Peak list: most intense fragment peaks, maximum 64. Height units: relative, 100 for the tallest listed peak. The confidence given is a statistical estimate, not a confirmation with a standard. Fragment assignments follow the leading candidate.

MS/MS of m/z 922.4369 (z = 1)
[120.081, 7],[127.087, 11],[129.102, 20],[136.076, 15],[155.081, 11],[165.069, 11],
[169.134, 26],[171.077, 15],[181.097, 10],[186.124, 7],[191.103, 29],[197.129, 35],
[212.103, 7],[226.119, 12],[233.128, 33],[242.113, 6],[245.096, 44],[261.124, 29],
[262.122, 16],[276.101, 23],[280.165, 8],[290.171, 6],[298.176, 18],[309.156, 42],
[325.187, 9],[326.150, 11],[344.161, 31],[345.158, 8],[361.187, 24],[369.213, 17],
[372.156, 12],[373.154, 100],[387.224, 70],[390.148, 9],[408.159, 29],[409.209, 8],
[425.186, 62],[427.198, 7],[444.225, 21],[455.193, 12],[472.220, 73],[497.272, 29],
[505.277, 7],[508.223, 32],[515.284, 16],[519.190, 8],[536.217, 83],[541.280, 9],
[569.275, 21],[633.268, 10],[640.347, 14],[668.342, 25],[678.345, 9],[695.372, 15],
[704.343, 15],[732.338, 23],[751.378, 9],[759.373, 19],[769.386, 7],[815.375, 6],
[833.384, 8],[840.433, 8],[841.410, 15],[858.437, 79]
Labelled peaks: y(2) +TA at 191.103, y(3) +V at 290.171, y(4) +P at 387.224, y(5) +Q at 515.284, y(7) +PM(ox) at 759.373, b(2) +YP at 261.124, b(3) +M(ox) at 408.159, b(4) +Q at 536.217, b(5) +P at 633.268, b(6) +V at 732.338, b(7) +T at 833.384, y(4)-H2O at 369.213, y(5)-H2O at 497.272, y(7)-CH4SO at 695.372, b(3)-CH4SO at 344.161, b(4)-CH4SO at 472.220, b(4)-NH3 at 519.190, b(5)-CH4SO at 569.275, b(6)-CH4SO at 668.342, b(7)-CH4SO at 769.386, b(7)-H2O at 815.375, a(2) at 233.128, a(4) at 508.223, a(6) at 704.343, parent-CH4SO at 858.437, int. PVT-H2O at 280.165, int. PVT at 298.176, int. QPV at 325.187, int. PM(ox)Q at 373.154, Imm-Y at 136.076
Putative peptide: YPM(ox)QPVTA - 99%
Modified residues: oxidation on M3
Precursor mass error: +3.3 ppm
Intensity explained: 61%
Protein match: RNA-binding protein EWS (EWSR1, Q01844)
Residues: 179-186
Residues whose order the peaks leave open: none

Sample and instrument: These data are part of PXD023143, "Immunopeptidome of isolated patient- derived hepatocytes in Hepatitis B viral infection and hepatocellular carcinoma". The sample material stems from Homo sapiens. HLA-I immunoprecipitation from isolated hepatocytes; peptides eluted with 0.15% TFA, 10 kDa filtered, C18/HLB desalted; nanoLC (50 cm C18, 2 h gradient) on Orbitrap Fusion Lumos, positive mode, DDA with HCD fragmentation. The sample: extract: HLA-I bound peptides (immunoprecipitation). The peptides were not produced by a protease digestion step. The mass spectrometer used was Orbitrap Fusion Lumos, with HCD as the fragmentation method.